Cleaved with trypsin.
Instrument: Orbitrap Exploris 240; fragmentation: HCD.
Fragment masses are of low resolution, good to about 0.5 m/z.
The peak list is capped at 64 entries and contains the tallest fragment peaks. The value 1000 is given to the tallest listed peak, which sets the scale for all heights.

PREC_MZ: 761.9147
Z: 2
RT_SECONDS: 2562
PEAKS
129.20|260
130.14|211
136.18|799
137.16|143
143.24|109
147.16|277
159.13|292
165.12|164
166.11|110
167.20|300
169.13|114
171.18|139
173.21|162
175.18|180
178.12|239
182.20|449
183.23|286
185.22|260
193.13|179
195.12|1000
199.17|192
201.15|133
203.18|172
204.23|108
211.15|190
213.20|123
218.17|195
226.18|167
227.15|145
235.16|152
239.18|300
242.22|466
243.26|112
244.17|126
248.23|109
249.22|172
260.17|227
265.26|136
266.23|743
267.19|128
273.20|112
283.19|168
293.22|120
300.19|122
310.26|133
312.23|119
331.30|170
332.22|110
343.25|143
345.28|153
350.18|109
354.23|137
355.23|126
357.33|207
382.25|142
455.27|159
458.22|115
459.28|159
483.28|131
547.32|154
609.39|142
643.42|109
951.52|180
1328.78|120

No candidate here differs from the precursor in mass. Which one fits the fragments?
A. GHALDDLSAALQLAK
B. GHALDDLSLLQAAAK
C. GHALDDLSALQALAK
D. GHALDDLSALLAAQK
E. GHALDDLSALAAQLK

(A)
Ion matches (b and y): 12 for A, 8 for B, 10 for C, 8 for D and 10 for E.

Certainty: secure, 99%
Matched peaks: 129.20 y1-H2O+, 147.16 y1+, 167.20 a2+, 195.12 b2+, 201.15 y2-NH3+, 218.17 y2+, 248.23 b3-H2O+, 266.23 b3+, 331.30 y3+, 459.28 y4+, 609.39 b6+, 643.42 y6+, 951.52 b10+, 1328.78 y13+